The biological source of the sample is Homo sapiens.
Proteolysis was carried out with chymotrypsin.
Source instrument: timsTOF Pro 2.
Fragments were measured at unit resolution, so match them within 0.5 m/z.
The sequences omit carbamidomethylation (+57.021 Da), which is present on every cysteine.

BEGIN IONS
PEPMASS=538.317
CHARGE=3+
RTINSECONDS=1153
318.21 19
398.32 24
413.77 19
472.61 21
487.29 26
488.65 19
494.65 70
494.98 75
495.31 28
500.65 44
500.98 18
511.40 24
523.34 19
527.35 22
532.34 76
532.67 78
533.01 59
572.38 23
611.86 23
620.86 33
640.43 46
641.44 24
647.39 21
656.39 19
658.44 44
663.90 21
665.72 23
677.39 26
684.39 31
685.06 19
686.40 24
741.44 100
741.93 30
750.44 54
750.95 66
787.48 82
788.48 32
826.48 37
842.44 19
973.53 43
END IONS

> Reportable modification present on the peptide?
No reportable modification.

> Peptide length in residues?
Residue count: 13.

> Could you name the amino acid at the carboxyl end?
Residue: leucine or isoleucine (L/I).

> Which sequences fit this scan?
- RKLLEGEEERLKL - 0.99

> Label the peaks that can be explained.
{"398.32": "b_3", "413.77": "b_7(2+)", "487.29": "y_8(2+)", "494.98": "b_12(3+)", "511.40": "b_4", "532.67": "prec-18(3+)", "611.86": "b_10-18(2+)", "620.86": "b_10(2+)", "640.43": "b_5", "658.44": "y_5", "677.39": "b_11(2+)", "741.44": "b_12(2+)", "787.48": "y_6", "788.48": "y_6 13C", "826.48": "b_7", "973.53": "y_8"}

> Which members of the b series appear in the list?
b3, b4, b5, b7, b10, b11 and b12.

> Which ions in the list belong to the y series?
y5, y6 and y8.

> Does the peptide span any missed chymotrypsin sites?
Number missed: 3, directly after L3, L4 and L11.